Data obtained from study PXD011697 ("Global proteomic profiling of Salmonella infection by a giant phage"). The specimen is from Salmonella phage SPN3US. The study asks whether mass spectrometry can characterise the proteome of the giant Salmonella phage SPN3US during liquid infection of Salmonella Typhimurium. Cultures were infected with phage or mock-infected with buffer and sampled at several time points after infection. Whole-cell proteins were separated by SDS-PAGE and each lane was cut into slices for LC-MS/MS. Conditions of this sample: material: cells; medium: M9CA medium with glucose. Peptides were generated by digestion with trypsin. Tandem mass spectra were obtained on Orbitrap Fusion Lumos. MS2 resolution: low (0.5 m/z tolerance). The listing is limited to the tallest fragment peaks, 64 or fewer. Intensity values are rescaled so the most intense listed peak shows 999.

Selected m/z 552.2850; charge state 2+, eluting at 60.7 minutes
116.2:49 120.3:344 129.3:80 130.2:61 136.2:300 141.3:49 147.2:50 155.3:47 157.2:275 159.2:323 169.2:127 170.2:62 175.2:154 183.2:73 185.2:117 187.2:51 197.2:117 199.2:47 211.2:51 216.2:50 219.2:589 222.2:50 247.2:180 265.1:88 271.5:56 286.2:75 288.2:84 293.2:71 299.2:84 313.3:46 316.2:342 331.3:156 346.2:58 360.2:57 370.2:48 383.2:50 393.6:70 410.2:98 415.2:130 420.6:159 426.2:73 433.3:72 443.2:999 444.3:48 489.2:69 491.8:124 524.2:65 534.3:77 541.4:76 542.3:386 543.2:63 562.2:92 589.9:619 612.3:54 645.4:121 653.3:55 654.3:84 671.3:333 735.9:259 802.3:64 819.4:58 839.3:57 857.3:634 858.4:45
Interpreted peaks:
- y1, 175.2
- y4, 346.2
- y5, 443.2
- y5²⁺, 222.2
- y6, 542.3
- y7, 671.3
- y8, 857.3
- b2, 247.2
- b3, 433.3
- b4, 562.2
- y1-H2O, 157.2
- y5-NH3, 426.2
- y7-H2O, 653.3
- y7-NH3, 654.3
- y8-H2O, 839.3
- b3-H2O, 415.2
- a2, 219.2
- a4, 534.3
- immonium W, 159.2
- y5 M+1, 444.3
- y8 M+1, 858.4
Possible sequences:
- FVWEVPGGGR (confidence 99%)
Modified residues: none; Molecular formula: C52H74N14O13; Calculated monoisotopic mass: 1102.5560 Da; Precursor mass error: -0.5 ppm; Share of listed intensity explained: 50%; Bonds covered: 6 of 9; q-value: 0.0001; Order taken from the database: F1-V2